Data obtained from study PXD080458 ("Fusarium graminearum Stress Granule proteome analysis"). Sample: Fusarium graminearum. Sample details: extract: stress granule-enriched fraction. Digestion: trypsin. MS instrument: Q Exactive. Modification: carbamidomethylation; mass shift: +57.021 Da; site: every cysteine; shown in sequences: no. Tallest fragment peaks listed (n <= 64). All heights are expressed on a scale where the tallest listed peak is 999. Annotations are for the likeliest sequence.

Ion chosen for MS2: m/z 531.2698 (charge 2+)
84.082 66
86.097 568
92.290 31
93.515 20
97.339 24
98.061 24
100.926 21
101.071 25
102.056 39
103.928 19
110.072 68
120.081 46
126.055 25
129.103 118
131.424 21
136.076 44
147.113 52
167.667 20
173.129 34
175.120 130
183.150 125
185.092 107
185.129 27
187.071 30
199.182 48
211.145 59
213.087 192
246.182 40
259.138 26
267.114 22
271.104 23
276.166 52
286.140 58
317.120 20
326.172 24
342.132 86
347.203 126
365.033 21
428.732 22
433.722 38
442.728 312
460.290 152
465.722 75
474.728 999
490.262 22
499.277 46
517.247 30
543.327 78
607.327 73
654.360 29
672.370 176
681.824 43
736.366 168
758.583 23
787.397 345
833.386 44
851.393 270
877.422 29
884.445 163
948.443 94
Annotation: 175.12: y1, 276.17: y2, 347.20: y3, 460.29: y4, 607.33: y5, 736.37: y6, 851.39: y7, 948.44: y8, 474.73: y8(2+), 211.15: b2, 326.17: b3, 259.14: y2-NH3, 543.33: y5-CH4SO, 672.37: y6-CH4SO, 787.40: y7-CH4SO, 833.39: y7-H2O, 884.45: y8-CH4SO, 442.73: y8-CH4SO(2+), 465.72: y8-H2O(2+), 183.15: a2, 185.09: int PD-CO, 185.13: int LA, 213.09: int PD, 342.13: int PDE, 86.10: imm. L/I, 102.06: imm. E
Top candidate: LPDEM(ox)LATR (0.99)
PTMs: oxidation on M5 | Formula: C44H76N12O16S | Mass error: +2.6 ppm | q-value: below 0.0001 | Protein match: Uncharacterized protein (FUG_LOCUS114612, A0A2H3FQQ5) | Precursor neutral mass: 1060.525 Da | Stretches of unproven order: none